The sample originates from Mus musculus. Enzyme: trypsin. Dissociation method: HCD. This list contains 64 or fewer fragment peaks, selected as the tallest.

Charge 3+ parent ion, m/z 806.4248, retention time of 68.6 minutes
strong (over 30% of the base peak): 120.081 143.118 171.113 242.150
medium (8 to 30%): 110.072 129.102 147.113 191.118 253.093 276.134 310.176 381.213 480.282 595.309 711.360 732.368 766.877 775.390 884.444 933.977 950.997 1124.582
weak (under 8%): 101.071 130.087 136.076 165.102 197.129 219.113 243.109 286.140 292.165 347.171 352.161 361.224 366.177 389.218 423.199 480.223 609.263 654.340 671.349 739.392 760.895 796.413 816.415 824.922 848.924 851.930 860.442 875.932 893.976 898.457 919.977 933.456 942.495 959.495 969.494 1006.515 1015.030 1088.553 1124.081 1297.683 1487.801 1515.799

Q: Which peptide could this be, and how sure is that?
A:
  AVAFQNSQTRIIENLHDVAYK [confident, 99%]

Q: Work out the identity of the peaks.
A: 147.113 (y1+) | 310.176 (y2+) | 381.213 (y3+) | 480.282 (y4+) | 595.309 (y5+) | 732.368 (y6+) | 959.495 (y8+) | 893.976 (y15++) | 950.997 (y16++) | 1015.030 (y17++) | 1124.081 (y19++) | 171.113 (b2+) | 242.150 (b3+) | 389.218 (b4+) | 969.494 (b17++) | 129.102 (y1-H2O+) | 130.087 (y1-NH3+) | 292.165 (y2-H2O+) | 1297.683 (y11-NH3+) | 1006.515 (y17-NH3++) | 143.118 (a2+) | 361.224 (a4+) | 191.118 (int AF-CO) | 219.113 (int AF) | 243.109 (int QN) | 253.093 (int HD) | 276.134 (int FQ) | 286.140 (int DVA) | 347.171 (int AFQ) | 352.161 (int HDV) | 366.177 (int LHD) | 423.199 (int HDVA) | 480.223 (int NLHD) | 101.071 (imm Q) | 110.072 (imm H) | 120.081 (imm F) | 136.076 (imm Y) | 1124.582 (y19++ iso1)